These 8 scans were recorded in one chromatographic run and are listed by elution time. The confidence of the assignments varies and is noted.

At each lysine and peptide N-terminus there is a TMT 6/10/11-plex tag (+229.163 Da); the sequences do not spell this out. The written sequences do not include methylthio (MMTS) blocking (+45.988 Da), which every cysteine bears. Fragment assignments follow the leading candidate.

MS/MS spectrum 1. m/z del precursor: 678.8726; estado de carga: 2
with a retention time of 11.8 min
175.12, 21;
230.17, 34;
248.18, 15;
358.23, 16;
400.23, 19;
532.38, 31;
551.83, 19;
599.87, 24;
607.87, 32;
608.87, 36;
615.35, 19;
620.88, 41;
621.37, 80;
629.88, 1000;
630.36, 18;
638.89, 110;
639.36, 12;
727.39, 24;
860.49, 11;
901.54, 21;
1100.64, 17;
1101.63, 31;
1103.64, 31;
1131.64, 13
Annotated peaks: [(175.12, "y1 +R"), (532.38, "y2 +K"), (358.23, "b1 +Q"), (901.54, "y7-H3PO4"), (727.39, "b6-H3PO4"), (629.88, "parent-H3PO4++"), (230.17, "intact tag")]
Hits:
- QS[Phospho]AAGTKR (more likely than not)
- QSAAGT[Phospho]KR (less likely)
The peaks do not settle the modification site.

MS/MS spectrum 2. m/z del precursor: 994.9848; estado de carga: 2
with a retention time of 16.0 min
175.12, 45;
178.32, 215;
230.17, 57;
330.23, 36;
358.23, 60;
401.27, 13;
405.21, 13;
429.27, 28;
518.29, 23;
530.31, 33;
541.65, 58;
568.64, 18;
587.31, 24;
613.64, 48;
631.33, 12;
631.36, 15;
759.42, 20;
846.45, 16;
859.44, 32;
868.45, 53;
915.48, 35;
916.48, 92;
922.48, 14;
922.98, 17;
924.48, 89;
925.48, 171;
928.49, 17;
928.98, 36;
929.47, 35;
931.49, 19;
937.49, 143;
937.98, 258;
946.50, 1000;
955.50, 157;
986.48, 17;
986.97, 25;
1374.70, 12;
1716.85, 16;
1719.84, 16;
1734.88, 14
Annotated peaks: [(175.12, "y1 +R"), (405.21, "y3 +TE"), (518.29, "y4 +L"), (358.23, "b1 +Q"), (429.27, "b2 +A"), (530.31, "b3 +T"), (631.36, "b4 +T"), (759.42, "b5 +Q"), (846.45, "b6 +S"), (587.31, "y5-H3PO4"), (915.48, "b7-H2O"), (330.23, "a1"), (401.27, "a2"), (230.17, "intact tag")]
Hits:
- QATTQSSSQRS[Phospho]LTER (about even)
- QATTQSS[Phospho]SQRSLTER (less likely)
- QATTQSSS[Phospho]QRSLTER (less likely)
The peaks do not settle the modification site.

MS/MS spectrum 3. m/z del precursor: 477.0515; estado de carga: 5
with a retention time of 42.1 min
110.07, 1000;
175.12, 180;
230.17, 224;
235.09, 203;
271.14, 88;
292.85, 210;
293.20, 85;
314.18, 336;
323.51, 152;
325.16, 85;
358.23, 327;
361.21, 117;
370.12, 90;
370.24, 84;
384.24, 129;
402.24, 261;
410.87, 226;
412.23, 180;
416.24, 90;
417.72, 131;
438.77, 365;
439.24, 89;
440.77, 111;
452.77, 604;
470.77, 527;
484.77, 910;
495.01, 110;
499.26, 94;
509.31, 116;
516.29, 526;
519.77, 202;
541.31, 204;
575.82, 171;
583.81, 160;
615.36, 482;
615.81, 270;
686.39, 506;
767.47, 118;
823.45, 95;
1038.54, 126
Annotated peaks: [(175.12, "y1 +R"), (402.24, "y4 +GVA"), (516.29, "y5 +N"), (615.36, "y6 +V"), (686.39, "y7 +A"), (823.45, "y8 +H"), (412.23, "y8++"), (1038.54, "y11 +AGS"), (519.77, "y11++"), (416.24, "b5++"), (484.77, "b6++ +H"), (323.51, "b6+++"), (541.31, "b7++ +L"), (361.21, "b7+++"), (615.81, "b8++ +C"), (410.87, "b8+++"), (499.26, "y5-NH3"), (767.47, "b5-CH4SO"), (271.14, "VNG internal"), (110.07, "imm H"), (230.17, "intact tag")]
Hits:
- RINM[Oxidation]AHLCIAGSHAVNGVAR (almost certain)

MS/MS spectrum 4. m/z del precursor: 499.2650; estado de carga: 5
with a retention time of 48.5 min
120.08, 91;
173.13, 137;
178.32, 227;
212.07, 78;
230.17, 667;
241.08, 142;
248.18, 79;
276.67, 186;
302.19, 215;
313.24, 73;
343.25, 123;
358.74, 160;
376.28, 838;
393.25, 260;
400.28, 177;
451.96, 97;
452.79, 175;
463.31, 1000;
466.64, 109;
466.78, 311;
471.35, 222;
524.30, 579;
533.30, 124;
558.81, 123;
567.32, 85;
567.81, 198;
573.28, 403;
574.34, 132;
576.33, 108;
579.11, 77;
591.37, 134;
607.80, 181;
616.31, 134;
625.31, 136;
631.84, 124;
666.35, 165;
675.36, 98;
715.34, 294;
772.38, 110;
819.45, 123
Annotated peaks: [(376.28, "y1 +K"), (463.31, "y2 +S"), (591.37, "y3 +Q"), (819.45, "y5 +NN"), (358.74, "b2++ +KE"), (573.28, "b5++ +S[Phospho]FD"), (574.34, "y3-NH3"), (393.25, "b3-H3PO4++"), (466.78, "b4-H3PO4++"), (524.30, "b5-H3PO4++"), (567.81, "b6-H3PO4++"), (607.80, "b6-H2O++"), (631.84, "b7-H3PO4++"), (675.36, "b8-H3PO4++"), (715.34, "b8-H2O++"), (120.08, "imm F"), (230.17, "intact tag")]
Hits:
- KES[Phospho]FDSQSLINNQSK (almost certain)

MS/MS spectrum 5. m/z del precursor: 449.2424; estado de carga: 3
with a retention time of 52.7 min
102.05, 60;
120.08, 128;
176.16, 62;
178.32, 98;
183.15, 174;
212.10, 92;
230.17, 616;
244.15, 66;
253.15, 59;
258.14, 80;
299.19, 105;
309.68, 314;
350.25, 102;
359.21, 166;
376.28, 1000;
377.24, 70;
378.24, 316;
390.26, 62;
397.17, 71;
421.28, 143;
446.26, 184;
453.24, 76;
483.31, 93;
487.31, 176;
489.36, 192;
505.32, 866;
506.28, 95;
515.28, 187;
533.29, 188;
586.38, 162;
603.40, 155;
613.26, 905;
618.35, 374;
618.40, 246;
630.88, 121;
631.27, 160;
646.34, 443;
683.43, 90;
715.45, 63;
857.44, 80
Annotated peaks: [(376.28, "y1 +K"), (505.32, "y2 +E"), (618.40, "y3 +L"), (715.45, "y4 +P"), (397.17, "b1 +S[Phospho]"), (631.27, "b3 +FS"), (487.31, "y2-H2O"), (446.26, "b2-H3PO4"), (533.29, "b3-H3PO4"), (613.26, "b3-H2O"), (102.05, "imm E"), (120.08, "imm F"), (230.17, "intact tag")]
Hits:
- S[Phospho]FSPLEK (almost certain)

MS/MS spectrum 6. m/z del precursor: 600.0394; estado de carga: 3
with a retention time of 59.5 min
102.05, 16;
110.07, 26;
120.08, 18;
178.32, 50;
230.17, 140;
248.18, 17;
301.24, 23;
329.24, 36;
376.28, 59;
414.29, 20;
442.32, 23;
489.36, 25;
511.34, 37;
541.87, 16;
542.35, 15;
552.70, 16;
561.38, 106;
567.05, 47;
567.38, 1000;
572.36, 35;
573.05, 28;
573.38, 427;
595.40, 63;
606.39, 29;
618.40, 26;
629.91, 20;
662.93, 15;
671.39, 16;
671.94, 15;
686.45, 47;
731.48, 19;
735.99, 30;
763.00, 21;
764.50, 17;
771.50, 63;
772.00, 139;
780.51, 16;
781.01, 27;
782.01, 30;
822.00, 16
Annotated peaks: [(376.28, "y1 +K"), (489.36, "y2 +I"), (618.40, "y3 +E"), (731.48, "y4 +I"), (595.40, "y6++ +TK"), (329.24, "b1 +V"), (442.32, "b2 +L"), (629.91, "y7-H3PO4++"), (686.45, "y8-H3PO4++"), (511.34, "b3-H3PO4"), (541.87, "b6-H3PO4++"), (606.39, "b7-H3PO4++"), (662.93, "b8-H3PO4++"), (301.24, "a1"), (567.38, "parent-H3PO4+++"), (102.05, "imm E"), (230.17, "intact tag")]
Hits:
- VLS[Phospho]TKIEIK (almost certain)

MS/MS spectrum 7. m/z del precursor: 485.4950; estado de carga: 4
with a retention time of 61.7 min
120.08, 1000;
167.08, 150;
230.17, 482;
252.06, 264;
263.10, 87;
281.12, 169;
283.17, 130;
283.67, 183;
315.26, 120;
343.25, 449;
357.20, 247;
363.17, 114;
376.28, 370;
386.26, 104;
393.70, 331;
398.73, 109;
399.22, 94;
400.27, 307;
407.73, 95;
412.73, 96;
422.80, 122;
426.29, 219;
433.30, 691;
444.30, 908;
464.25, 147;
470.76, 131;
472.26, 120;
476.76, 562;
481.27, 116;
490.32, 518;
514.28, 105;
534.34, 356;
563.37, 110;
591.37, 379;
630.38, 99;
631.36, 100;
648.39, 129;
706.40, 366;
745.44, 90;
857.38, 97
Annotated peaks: [(376.28, "y1 +K"), (433.30, "y2 +G"), (534.34, "y3 +T"), (648.39, "y4 +N"), (745.44, "y5 +P"), (343.25, "b1 +L"), (444.30, "b2 +T"), (591.37, "b3 +F"), (706.40, "b4 +D"), (630.38, "y4-H2O"), (631.36, "y4-NH3"), (407.73, "y6-H3PO4++"), (481.27, "y7-H3PO4++"), (426.29, "b2-H2O"), (315.26, "a1"), (563.37, "a3"), (263.10, "FD internal"), (120.08, "imm F"), (230.17, "intact tag")]
Hits:
- LTFDSSFS[Phospho]PNTGK (highly likely)

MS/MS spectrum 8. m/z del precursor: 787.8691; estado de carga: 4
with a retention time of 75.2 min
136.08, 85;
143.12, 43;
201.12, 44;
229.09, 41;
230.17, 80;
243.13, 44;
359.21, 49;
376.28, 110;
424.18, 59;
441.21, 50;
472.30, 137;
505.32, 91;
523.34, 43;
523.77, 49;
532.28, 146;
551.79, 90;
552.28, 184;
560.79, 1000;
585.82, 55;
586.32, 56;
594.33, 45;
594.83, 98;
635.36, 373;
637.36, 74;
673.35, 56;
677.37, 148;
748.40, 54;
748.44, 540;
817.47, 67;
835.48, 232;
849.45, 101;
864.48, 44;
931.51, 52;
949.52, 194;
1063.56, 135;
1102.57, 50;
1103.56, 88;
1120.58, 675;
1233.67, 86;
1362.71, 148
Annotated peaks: [(376.28, "y1 +K"), (505.32, "y2 +E"), (677.37, "y4 +GD"), (748.40, "y5 +A"), (849.45, "y6 +T"), (637.36, "b3 +IM[Oxidation]F"), (864.48, "b5 +IN"), (136.08, "imm Y"), (230.17, "intact tag")]
Hits:
- IM[Oxidation]FINNCSLTDDSEYYVTAGDEK (highly likely)

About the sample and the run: Material from Mus musculus was analysed. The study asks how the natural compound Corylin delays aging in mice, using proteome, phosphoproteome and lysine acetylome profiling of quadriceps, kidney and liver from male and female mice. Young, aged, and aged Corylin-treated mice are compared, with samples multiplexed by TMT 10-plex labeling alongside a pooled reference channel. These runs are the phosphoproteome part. Conditions of this sample: strain: C57BL/6J; material: quadriceps muscle; extract: TiO2 phosphopeptide enrichment (acetyl-lysine flow-through); sex: female; mixed groups: young, aged, aged + Corylin, pooled reference. Proteolysis was carried out with trypsin. Measurements were performed with Orbitrap Fusion Lumos as the instrument.